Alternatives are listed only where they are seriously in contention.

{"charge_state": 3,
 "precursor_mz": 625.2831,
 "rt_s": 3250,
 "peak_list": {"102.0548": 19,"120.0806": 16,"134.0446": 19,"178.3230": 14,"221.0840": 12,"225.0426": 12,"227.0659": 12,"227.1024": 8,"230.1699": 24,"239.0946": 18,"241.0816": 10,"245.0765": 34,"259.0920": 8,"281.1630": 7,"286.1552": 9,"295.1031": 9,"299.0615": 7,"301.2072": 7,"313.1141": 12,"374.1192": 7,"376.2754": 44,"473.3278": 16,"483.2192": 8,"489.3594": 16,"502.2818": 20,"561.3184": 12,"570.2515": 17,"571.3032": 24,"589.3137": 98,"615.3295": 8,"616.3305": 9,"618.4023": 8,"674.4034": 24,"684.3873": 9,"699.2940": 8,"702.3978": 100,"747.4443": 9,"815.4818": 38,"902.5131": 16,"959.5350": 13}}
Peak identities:
mz,ion
134.0446,y1
301.2072,b1
502.2818,b3
589.3137,b4
702.3978,b5
815.4818,b6
902.5131,b7
959.5350,b8
245.0765,y2-H2O
374.1192,y3-H2O
571.3032,b4-H2O
684.3873,b5-H2O
561.3184,a4
674.4034,a5
241.0816,internal EE-H2O
259.0920,internal EE
102.0548,imm E
230.1699,intact tag
Proposed peptides:
  [TMT6plex]-ASNSLISGLS[Phospho]QDEED [0.99]
Modified residues: a TMT 6/10/11-plex tag on the N-terminus and phosphorylation on S10
Elemental formula: C70[13C]4H122N18[15N]O35P
Intensity explained: 63%
Cleavages seen: 8 of 14
Termini: one end was not made by the enzyme

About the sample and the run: The sample originates from Mus musculus. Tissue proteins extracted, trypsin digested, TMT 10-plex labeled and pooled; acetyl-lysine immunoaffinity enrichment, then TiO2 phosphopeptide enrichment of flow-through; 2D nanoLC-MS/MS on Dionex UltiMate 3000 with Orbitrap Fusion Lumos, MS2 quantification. The sample: strain: C57BL/6J; material: quadriceps muscle; extract: TiO2 phosphopeptide enrichment (acetyl-lysine flow-through); sex: female; mixed groups: young, aged, aged + Corylin, pooled reference. The digest was prepared with trypsin. Data were collected on Orbitrap Fusion Lumos.